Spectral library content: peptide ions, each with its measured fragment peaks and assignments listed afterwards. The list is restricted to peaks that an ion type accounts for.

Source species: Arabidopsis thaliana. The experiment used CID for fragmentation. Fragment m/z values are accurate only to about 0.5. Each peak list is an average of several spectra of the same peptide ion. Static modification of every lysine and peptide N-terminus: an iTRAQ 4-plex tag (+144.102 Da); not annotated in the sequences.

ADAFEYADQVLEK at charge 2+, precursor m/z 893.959
291.3 / 20 = y1
331.3 / 21 = b2
402.3 / 35 = b3
420.3 / 18 = y2
521.3 / 19 = a4
533.4 / 34 = y3
534.4 / 8 = y3 13C
549.3 / 37 = b4
550.3 / 7 = b4 13C
632.5 / 20 = y4
633.5 / 4 = y4 13C
650.4 / 6 = a5
678.4 / 100 = b5
679.4 / 28 = b5 13C
742.5 / 11 = y5-H2O
743.5 / 28 = y5-NH3
744.5 / 8 = y5-NH3 13C
760.5 / 48 = y5
761.5 / 16 = y5 13C
841.5 / 62 = b6
842.4 / 22 = b6 13C
875.6 / 57 = y6
876.6 / 31 = y6 13C
885.2 / 41 = prec-H2O²⁺
912.5 / 28 = b7
913.5 / 12 = b7 13C
946.6 / 75 = y7
947.6 / 30 = y7 13C
1027.4 / 63 = b8
1028.5 / 29 = b8 13C
1109.6 / 95 = y8
1110.6 / 48 = y8 13C
1155.5 / 26 = b9
1156.5 / 13 = b9 13C
1220.6 / 11 = y9-H2O
1236.6 / 4 = b10-H2O
1238.7 / 59 = y9
1239.7 / 33 = y9 13C
1254.6 / 35 = b10
1255.6 / 22 = b10 13C
1367.6 / 25 = b11
1385.7 / 29 = y10
1386.7 / 22 = y10 13C
1456.7 / 28 = y11
1457.8 / 20 = y11 13C
1496.7 / 26 = b12
1497.7 / 17 = b12 13C
1571.8 / 10 = y12
1572.8 / 8 = y12 13C
Probability correct: 0.99

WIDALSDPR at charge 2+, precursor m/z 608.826
272.2 / 53 = y2
559.3 / 7 = b3
560.3 / 2 = b3 13C
630.5 / 3 = b4
658.4 / 5 = y6
659.5 / 2 = y6 13C
743.5 / 5 = b5
927.5 / 5 = b7-H2O
928.5 / 2 = b7-H2O 13C
945.5 / 100 = b7
946.5 / 33 = b7 13C
Probability correct: 0.99

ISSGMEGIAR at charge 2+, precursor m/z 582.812
620.4 / 7 = b5
733.4 / 16 = y7
734.4 / 6 = y7 13C
749.4 / 16 = b6
750.4 / 5 = b6 13C
820.4 / 20 = y8
821.4 / 7 = y8 13C
907.5 / 100 = y9
908.4 / 40 = y9 13C
919.5 / 9 = b8
990.6 / 5 = b9
Probability correct: 0.99